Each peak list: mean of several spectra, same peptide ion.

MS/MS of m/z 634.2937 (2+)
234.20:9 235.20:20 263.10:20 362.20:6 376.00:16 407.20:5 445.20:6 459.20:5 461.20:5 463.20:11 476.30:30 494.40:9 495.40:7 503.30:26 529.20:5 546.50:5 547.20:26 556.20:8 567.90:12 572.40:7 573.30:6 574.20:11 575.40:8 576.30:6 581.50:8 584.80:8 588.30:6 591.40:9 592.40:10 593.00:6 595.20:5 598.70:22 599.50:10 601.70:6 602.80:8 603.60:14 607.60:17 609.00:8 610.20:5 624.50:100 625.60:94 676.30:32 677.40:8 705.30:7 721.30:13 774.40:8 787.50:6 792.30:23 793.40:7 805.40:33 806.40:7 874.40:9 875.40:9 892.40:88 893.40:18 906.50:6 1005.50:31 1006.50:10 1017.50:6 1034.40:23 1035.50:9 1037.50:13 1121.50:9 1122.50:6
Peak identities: 234.20: y2+, 362.20: y3+, 476.30: y4+, 547.20: y5+, 676.30: y6+, 805.40: y7+, 892.40: y8+, 1005.50: y9+, 503.30: y9++, 263.10: b2+, 463.20: b4+, 592.40: b5+, 721.30: b6+, 792.30: b7+, 906.50: b8+, 1034.40: b9+, 1121.50: b10+, 459.20: y4-NH3+, 529.20: y5-H2O+, 874.40: y8-H2O+, 494.40: y9-H2O++, 567.90: y10-H2O++, 445.20: b4-H2O+, 574.20: b5-H2O+, 774.40: b7-H2O+, 1017.50: b9-NH3+, 235.20: a2+, 677.40: y6+ M+1, 793.40: b7+ M+1, 806.40: y7+ M+1, 893.40: y8+ M+1, 1006.50: y9+ M+1, 1035.50: b9+ M+1, 1122.50: b10+ M+1
First choice: DFLSEEANQSK
Confidence: very high, 99%
Also possible: none in contention
Chemical formula: C53H82N14O22
Bonds covered: 9 of 10

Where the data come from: Source organism: Schizosaccharomyces pombe. Spectra were acquired by CID fragmentation. Fragments were measured at unit resolution, so match them within 0.5 m/z.